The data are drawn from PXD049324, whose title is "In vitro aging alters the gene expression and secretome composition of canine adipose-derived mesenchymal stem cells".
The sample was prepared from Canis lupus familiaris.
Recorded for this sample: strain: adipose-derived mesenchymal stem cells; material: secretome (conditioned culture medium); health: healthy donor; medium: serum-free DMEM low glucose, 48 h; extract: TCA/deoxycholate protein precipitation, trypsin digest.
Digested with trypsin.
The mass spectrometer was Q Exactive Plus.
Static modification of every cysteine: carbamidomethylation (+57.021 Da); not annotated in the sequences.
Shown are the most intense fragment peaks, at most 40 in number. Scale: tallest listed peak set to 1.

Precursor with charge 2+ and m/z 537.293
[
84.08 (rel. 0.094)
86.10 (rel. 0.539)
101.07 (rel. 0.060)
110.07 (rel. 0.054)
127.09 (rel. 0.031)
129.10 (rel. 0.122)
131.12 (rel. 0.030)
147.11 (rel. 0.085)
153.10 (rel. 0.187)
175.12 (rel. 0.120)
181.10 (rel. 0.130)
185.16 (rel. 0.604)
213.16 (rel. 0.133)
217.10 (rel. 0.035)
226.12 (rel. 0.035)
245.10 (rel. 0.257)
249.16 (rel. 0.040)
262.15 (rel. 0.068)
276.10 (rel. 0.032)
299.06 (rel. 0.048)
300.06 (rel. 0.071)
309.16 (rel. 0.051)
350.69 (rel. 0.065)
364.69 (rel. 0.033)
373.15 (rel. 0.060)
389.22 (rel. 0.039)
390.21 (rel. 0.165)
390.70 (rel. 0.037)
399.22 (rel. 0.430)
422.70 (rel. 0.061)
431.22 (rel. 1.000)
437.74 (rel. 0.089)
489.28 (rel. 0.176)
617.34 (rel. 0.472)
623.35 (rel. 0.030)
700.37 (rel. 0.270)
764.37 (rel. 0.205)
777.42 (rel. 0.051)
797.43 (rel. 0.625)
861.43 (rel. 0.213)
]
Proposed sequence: VLPM(+15.99)QVQSR 99%
Modified residues: oxidation on M4 | Theoretical neutral mass: 1072.5699 Da | Explained intensity: 80% | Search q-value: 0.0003 | Observed mass: 1072.571 Da | Residues whose order the peaks leave open: V1-L2
Fragment annotation:
- y7++, 431.22
- y7-CH4SO, 797.43
- a2, 185.16
- immonium L/I, 86.10
- y5, 617.34
- y7-CH4SO++, 399.22
- y6-CH4SO, 700.37
- int(PM(+15.99)), 245.10
- y7, 861.43
- y6, 764.37
- y4, 489.28
- y3, 390.21
- b2, 213.16
- y1, 175.12
- y2, 262.15
- y7-NH3++, 422.70
- immonium Q, 101.07
- int(PM(+15.99)-CO), 217.10
- int(M(+15.99)Q), 276.10